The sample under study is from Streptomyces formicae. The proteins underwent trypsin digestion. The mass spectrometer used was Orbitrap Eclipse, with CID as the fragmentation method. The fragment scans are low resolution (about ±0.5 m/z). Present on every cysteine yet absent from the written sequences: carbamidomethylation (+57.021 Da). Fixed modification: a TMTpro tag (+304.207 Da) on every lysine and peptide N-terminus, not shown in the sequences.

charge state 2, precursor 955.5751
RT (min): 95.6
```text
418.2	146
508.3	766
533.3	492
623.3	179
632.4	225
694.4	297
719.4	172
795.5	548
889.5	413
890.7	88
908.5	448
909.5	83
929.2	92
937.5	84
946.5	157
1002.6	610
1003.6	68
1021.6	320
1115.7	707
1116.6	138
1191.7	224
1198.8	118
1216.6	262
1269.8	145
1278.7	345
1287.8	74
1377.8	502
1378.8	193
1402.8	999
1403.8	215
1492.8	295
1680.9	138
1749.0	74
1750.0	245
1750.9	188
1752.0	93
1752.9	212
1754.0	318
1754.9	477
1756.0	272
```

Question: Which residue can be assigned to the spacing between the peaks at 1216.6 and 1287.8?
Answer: The spacing comes out at 71.2. That corresponds to alanine (A), residue mass 71.0.

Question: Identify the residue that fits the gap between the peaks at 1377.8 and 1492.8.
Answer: The spacing of 115.0 matches aspartate (D), whose residue mass is 115.0.

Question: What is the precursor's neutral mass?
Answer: It comes to 1909.136 Da, via (m/z − 1.00728) × 2.

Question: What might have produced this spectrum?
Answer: {"LDVSGLLLTADGK": "99%"}

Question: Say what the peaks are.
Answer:
508.3: y2
623.3: y3
694.4: y4
795.5: y5
908.5: y6
1021.6: y7
1191.7: y9
1278.7: y10
1377.8: y11
1492.8: y12
418.2: b1
533.3: b2
632.4: b3
719.4: b4
889.5: b6
1002.6: b7
1115.7: b8
1216.6: b9
1287.8: b10
1402.8: b11
1198.8: b9-H2O
1269.8: b10-H2O
946.5: parent-H2O^2
909.5: y6 M+1
1378.8: y11 M+1
1403.8: b11 M+1

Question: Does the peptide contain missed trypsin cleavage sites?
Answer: No.

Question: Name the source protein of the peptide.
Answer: Tellurium resistance protein TerD (KY5_1814, A0A291Q5E9), residues 27 to 39 (shared; other genes: 1).

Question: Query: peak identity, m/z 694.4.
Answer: m/z 694.4 represents y4, namely the last 4 residues (ADGK), charge 1+.